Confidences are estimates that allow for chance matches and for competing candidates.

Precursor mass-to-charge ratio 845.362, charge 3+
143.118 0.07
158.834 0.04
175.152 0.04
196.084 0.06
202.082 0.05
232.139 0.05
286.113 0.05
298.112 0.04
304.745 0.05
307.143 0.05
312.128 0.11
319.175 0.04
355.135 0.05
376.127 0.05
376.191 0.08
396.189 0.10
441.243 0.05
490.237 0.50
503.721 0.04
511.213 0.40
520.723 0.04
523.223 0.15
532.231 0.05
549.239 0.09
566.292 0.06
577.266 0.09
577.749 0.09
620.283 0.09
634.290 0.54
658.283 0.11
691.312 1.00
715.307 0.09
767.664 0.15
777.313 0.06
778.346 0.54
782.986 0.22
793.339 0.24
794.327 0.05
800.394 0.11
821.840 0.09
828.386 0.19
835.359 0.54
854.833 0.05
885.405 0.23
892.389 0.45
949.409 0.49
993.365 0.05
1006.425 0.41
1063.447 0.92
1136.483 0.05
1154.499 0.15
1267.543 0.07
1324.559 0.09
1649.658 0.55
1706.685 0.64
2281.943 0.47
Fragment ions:
- 232.139: y(2)
- 319.175: y(3)
- 376.191: y(4)
- 490.237: y(6)
- 577.266: y(7)
- 634.290: y(8)
- 691.312: y(9)
- 778.346: y(10)
- 835.359: y(11)
- 892.389: y(12)
- 949.409: y(13)
- 1006.425: y(14)
- 503.721: y(14)++
- 1063.447: y(15)
- 532.231: y(15)++
- 1649.658: y(23)
- 1706.685: y(24)
- 566.292: b(6)
- 828.386: b(8)
- 885.405: b(9)
- 523.223: y(15)-H2O++
- 1136.483: b(13)-NH3
- 143.118: a(2)
- 800.394: a(8)
- 1267.543: parent++
- 202.082: int SN
- 396.189: int PPSN
- 511.213: int PPSND
- 658.283: int PPSNDF
Plausible peptides:
- GLPPSNDFGPGGGGGGM(ox)GGGGGSGGSGGGSGR - strong, 95%
- GLPPSNDFGP(ox)GGGGGGMGGGGGSGGSGGGSGR - very weak, 5%
Modifications: oxidation on M17 | Elemental formula: C99H152N36O41S | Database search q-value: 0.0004 | Species: Caenorhabditis elegans

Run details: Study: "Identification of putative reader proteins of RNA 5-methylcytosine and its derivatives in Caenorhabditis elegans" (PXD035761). The biological source of the sample is Caenorhabditis elegans. Sample conditions: material: whole worm lysate, RNA bait pulldown; time: gravid adult; medium: NGM plates with E. coli HB101. Proteins were subjected to digestion with trypsin. Run on Q Exactive. These are deconvoluted peaks, so an ion of higher charge, the precursor included, can appear at its 1+ m/z.